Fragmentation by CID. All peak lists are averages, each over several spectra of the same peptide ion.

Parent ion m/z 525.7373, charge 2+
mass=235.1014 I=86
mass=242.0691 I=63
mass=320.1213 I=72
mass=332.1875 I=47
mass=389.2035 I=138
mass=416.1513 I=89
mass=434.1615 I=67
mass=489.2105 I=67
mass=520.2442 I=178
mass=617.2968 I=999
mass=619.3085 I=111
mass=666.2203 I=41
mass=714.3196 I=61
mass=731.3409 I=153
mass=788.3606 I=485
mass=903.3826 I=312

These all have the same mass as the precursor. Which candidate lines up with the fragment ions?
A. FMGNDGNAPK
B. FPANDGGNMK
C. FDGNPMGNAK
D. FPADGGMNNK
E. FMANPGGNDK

Answer: C

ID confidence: 99%
Assignments: [(235.1014, "a2"), (320.1213, "b3"), (332.1875, "y3"), (389.2035, "y4"), (416.1513, "b4-H2O"), (434.1615, "b4"), (520.2442, "y5"), (617.2968, "y6"), (714.3196, "y7-NH3"), (731.3409, "y7"), (788.3606, "y8"), (903.3826, "y9")]